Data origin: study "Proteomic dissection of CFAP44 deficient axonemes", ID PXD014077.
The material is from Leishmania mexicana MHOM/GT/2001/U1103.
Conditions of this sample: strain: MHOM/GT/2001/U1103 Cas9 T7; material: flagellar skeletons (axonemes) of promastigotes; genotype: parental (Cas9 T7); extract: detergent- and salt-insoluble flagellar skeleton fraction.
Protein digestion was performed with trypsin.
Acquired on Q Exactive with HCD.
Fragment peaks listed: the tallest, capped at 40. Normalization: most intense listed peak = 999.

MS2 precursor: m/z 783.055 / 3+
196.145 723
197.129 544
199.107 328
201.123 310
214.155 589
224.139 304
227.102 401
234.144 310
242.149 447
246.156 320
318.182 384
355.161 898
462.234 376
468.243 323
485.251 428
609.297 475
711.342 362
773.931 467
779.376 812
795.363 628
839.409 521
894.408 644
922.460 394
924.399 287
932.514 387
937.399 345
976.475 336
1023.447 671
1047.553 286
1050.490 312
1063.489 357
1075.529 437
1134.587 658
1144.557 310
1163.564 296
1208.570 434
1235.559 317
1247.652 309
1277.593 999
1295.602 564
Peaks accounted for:
- y2+ +AR, 246.16
- y7+, 779.38
- y8+ +D, 894.41
- y9+ +E, 1023.45
- y11+ +GK, 1208.57
- y12+ +S, 1295.60
- y12-H2O+, 1277.59
- y17-H2O++, 922.46
- b3-NH3+, 355.16
- a2+, 197.13
- int. PEQL, 468.24
Candidate peptides:
#1 [-17.0265]-QLFNPEQLVSGKEDAANNYAR [0.90]
Modified residues: cyclisation to pyroglutamate on the N-terminus; Elemental formula: C102H155N29O35; Calculated mass: 2346.1240 Da; Explained intensity: 36%; Cleavages seen: 6 of 20; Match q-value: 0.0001